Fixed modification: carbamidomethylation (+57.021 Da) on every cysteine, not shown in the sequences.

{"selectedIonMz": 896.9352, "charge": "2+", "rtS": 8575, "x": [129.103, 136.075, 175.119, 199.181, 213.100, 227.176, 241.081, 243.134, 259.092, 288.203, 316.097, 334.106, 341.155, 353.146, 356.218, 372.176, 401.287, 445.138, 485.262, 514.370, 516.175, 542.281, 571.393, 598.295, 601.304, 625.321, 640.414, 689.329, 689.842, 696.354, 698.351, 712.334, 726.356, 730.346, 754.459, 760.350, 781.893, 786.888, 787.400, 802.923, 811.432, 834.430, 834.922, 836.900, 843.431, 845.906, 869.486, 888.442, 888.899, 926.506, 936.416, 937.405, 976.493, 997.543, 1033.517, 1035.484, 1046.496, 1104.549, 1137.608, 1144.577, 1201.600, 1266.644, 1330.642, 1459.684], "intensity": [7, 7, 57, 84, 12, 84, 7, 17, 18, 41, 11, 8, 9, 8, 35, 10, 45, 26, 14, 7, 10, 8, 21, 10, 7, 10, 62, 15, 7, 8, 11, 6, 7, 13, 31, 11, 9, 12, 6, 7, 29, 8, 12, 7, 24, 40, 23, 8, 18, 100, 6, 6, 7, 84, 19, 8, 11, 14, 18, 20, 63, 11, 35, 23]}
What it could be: {"LLEEGM(diox)AGDNCGLLLR": "very likely"}
PTMs: dioxidation on M6 | Calculated monoisotopic mass: 1791.8495 Da | Bonds covered: 9 of 15 | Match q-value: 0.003 | Observed mass: 1791.856 Da
Identified fragments: y1 (175.12) | y2 (288.20) | y3 (401.29) | y4 (514.37) | y5 (571.39) | b2 (227.18) | b3 (356.22) | b4 (485.26) | b5 (542.28) | a2 (199.18) | LEE internal (372.18)

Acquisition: Recorded for this sample: organism: Synechococcus; treatment: cyanophage infection. The digestion used trypsin. Spectra from Q Exactive, fragmentation method HCD.